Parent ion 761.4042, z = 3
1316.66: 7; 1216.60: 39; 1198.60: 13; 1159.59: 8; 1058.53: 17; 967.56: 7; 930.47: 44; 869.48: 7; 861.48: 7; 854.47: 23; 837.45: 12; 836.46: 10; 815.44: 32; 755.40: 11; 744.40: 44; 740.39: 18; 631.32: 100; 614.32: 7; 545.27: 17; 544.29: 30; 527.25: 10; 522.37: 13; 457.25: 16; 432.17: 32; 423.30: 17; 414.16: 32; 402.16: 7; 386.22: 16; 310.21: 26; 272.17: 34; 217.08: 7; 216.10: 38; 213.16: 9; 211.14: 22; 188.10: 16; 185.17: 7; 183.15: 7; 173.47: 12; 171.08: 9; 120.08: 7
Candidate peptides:
1. NTSEIPLVLVGTQDAISSANPR, probability 0.99
Calculated monoisotopic mass: 2281.1914 Da; Explained intensity: 92%; Bond coverage: 17 of 21; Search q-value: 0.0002; Source protein: Arf-GAP with GTPase, ANK repeat and PH domain-containing protein 1 (AGAP1, Q9UPQ3); Residues: 167-188; Species: Homo sapiens; Precursor neutral mass: 2281.191 Da; Stretches of unproven order: N1-T2, S3-E4, P6-L7, P21-R22
Matched peaks: y6 = 631.32, y9 = 930.47, y7 = 744.40, y12 = 1216.60, b2 = 216.10, y2 = 272.17, b4-H2O = 414.16, y8 = 815.44, b4 = 432.17, y5 = 544.29, internal-PLV = 310.21, b8 = 854.47, internal-IP = 211.14, internal-IPLV = 423.30, b5 = 545.27, y10 = 1058.53, a2 = 188.10, y4 = 457.25, y3 = 386.22, internal-PLVLV = 522.37, y12-H2O = 1198.60, b8-NH3 = 837.45, b7 = 755.40, b8-H2O = 836.46, b5-H2O = 527.25, internal-LV = 213.16, y11 = 1159.59, internal-LV-CO = 185.17, internal-GTQD = 402.16, b9 = 967.56, internal-IP-CO = 183.15, y17^2+ = 869.48, internal-SE = 217.08

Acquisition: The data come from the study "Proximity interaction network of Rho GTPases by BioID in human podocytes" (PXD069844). Sampled organism(s): Homo sapiens. Experimental condition: material: immortalized podocytes, streptavidin pulldown; treatment: BioID bait Rac1; genotype: wild type. Proteolysis: trypsin. Instrument = Orbitrap Fusion.